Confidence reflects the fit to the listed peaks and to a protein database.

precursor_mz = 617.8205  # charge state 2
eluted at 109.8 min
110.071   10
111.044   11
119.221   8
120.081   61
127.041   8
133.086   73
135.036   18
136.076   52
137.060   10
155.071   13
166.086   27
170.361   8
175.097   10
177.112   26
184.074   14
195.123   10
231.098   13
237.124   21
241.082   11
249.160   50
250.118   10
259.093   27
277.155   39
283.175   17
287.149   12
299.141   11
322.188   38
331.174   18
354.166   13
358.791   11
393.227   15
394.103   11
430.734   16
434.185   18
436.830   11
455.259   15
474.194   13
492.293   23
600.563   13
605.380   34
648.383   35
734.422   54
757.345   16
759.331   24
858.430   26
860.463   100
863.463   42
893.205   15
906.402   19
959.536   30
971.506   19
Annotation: 166.086 is y1 +F; 322.188 is y2 +R; 393.227 is y3 +A; 492.293 is y4 +V; 605.380 is y5 +L; 734.422 is y6 +E; 863.463 is y7 +E; 259.093 is b2 +EE; 241.082 is b2-18; 354.166 is b3-18; 231.098 is a2; 120.081 is Imm-F
Top hit: EELEELVARF (99%)
Mods: none
Molecular formula: C55H87N13O19
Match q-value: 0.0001
Organism: Homo sapiens

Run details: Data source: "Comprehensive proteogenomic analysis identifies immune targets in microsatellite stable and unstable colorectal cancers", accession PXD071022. The sample derives from Homo sapiens. No protease was used to prepare these peptides. Tandem mass spectra were obtained on Orbitrap Ascend.